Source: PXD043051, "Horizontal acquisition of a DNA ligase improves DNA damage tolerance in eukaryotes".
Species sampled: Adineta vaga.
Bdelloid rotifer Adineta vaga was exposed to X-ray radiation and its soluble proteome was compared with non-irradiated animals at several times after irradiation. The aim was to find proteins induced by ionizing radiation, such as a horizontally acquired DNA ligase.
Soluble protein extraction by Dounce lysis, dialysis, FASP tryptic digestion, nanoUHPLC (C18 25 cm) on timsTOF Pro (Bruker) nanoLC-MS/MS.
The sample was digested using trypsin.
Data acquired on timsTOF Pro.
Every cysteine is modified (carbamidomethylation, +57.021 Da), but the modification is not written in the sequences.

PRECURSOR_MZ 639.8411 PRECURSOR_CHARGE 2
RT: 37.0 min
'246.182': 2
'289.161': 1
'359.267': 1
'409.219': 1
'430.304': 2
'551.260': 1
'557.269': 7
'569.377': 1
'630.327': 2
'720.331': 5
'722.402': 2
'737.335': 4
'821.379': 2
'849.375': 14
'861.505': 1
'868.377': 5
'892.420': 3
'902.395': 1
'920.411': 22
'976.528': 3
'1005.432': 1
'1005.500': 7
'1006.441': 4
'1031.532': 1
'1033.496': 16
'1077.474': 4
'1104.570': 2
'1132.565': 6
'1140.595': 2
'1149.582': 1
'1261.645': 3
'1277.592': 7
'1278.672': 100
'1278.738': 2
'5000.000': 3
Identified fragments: y2+ +VK 246.182, y3+ +I 359.267, y4+ +A 430.304, y6+ +YE 722.402, b5+ 557.269, b6+ +Y 720.331, b7+ +E 849.375, b8+ +A 920.411, b9+ +I 1033.496, b10+ +V 1132.565, y10-H2O+ 1104.570, b8-H2O+ 902.395, a7+ 821.379, a8+ 892.420, a9+ 1005.500, prec+ 1278.672
Interpretation: RGDIDYEAIVK (99%)
Monoisotopic mass: 1277.6616 Da
Precursor mass error: +4.8 ppm
Bonds covered: 6 of 10
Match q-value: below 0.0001
Order not fixed by the main ion series: R1-D5